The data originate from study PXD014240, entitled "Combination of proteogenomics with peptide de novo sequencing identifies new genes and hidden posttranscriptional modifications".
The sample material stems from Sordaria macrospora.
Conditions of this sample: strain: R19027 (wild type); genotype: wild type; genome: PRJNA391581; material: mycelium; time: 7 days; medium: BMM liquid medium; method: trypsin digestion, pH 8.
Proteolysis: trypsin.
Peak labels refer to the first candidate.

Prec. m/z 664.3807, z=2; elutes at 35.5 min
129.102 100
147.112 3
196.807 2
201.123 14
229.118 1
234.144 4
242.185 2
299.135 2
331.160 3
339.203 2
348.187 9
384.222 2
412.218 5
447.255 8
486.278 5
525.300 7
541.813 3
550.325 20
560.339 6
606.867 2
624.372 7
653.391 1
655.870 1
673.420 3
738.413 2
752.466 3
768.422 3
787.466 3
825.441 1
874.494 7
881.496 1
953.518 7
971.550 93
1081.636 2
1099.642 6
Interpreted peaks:
  129.102 y1-H2O
  147.112 y1
  201.123 a2
  229.118 b2
  234.144 y2
  242.185 IK internal
  299.135 PSN internal
  331.160 y3-NH3
  339.203 b3-H2O
  348.187 y3
  412.218 PSNI internal
  447.255 y4
  486.278 y9^2+
  525.300 PSNIL internal
  541.813 y10-NH3^2+
  550.325 y10^2+
  560.339 y5
  606.867 y11^2+
  624.372 PSNILV internal
  655.870 precursor-NH3^2+
  673.420 y6
  768.422 b7
  787.466 y7
  874.494 y8
  971.550 y9
  1081.636 y10-H2O
  1099.642 y10
Best match: DIKPSNILVNSK
Conf.: confident
Modified residues: none | Calculated monoisotopic mass: 1326.7507 Da | Intensity explained: 94% | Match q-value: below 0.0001